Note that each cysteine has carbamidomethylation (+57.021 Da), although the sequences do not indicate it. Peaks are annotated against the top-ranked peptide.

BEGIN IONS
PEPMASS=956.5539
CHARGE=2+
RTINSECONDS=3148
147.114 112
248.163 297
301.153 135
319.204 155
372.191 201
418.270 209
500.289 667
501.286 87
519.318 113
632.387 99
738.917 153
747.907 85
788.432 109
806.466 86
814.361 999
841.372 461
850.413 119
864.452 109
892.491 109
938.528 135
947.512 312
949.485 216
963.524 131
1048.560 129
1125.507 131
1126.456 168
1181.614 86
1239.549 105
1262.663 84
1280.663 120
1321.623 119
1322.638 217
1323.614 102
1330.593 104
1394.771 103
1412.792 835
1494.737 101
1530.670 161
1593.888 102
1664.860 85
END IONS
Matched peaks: 147.114 (y1 +K) | 248.163 (y2 +T) | 319.204 (y3 +A) | 418.270 (y4 +V) | 519.318 (y5 +T) | 632.387 (y6 +L) | 1412.792 (y13) | 806.466 (y15++ +AK) | 892.491 (y17++ +GD) | 301.153 (b3 +KGD) | 372.191 (b4 +A) | 500.289 (b5 +K) | 1181.614 (b11) | 1280.663 (b12 +V) | 747.907 (b14++ +LT) | 1593.888 (b15 +V) | 1394.771 (y13-H2O) | 1262.663 (b12-H2O) | 738.917 (b14-H2O++) | 788.432 (b15-H2O++)
Top candidate: KGDAKPEDNLLVLTVATK
Estimated probability: 99%
Mods: none | Molecular formula: C84H146N22O28 | Error: +13.4 ppm | Cleavage: one end was not made by the enzyme

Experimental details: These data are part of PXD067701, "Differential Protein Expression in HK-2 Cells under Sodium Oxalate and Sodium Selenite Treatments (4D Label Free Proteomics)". Sample from Homo sapiens. Conditions of this sample: strain: HK-2; material: cells; treatment: sodium oxalate. The enzyme used for digestion was trypsin. Instrument = Q Exactive; fragmentation = HCD.